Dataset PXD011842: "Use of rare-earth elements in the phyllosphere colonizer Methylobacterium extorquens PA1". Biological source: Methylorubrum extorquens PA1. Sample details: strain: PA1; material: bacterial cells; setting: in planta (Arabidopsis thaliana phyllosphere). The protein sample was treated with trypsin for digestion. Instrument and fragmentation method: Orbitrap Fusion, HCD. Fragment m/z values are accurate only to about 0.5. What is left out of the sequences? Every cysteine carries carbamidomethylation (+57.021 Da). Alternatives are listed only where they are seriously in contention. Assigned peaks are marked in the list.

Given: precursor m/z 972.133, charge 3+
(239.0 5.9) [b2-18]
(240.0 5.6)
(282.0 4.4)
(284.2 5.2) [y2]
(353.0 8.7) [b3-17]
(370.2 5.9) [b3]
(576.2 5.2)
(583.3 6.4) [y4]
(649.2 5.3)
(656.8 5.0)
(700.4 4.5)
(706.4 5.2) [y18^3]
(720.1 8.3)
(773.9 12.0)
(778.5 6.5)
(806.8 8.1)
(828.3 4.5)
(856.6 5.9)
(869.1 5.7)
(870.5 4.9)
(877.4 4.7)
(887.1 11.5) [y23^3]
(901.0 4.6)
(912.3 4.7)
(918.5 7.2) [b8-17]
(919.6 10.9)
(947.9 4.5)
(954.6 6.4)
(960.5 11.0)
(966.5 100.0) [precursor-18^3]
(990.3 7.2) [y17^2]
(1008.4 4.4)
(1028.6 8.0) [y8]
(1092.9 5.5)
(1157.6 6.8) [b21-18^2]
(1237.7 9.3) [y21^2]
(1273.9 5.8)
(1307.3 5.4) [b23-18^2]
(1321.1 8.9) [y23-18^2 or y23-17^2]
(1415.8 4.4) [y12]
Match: QQLADELHYTGDKNDSASMNIWLHK
Match probability: 90%
Intensity explained: 58%